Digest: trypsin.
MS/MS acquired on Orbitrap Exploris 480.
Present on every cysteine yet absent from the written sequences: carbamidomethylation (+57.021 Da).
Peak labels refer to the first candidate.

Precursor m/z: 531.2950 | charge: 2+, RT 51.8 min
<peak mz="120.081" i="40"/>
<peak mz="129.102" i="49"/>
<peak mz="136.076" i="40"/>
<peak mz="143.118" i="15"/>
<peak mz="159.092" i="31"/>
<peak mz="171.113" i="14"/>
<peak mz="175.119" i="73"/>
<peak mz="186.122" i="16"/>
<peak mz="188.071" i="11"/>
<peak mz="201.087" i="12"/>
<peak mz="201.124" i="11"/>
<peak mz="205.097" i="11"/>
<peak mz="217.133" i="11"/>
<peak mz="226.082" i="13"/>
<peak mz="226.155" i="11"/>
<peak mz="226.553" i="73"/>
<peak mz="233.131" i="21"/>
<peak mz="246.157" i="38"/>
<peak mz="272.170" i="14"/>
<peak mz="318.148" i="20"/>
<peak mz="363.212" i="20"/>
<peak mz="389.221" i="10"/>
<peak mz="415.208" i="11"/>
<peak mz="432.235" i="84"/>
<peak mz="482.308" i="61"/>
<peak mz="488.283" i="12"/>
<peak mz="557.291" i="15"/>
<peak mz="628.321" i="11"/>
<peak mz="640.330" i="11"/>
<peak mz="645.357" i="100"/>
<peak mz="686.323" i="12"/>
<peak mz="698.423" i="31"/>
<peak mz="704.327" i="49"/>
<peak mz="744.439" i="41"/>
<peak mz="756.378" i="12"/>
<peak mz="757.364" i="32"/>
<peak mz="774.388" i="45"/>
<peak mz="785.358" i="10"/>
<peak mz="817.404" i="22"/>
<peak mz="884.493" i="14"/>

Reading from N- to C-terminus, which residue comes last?
Arginine, symbol R.

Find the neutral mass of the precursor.
A neutral mass of 1060.575 Da follows from (m/z − 1.00728) × 2.

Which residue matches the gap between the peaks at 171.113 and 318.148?
The gap is 147.035, which matches methionine (M) with oxidation, residue mass 147.035.

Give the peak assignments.
  175.119 y1
  482.308 y4
  744.439 y6
  136.076 imm. Y
  318.148 b3
  143.118 a2
  272.170 y2
  171.113 b2
  884.493 y8-CH4SO

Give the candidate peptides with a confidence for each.
1. LGM(ox)VYPLPR [near certain, 99%]
Likely co-fragmented peptide: M(ox)LKEEGIENVWAR, charge 3, m/z 530.94; its peaks: y2 246.157, b3 389.221, y3 432.235, b6 704.327, y6 774.388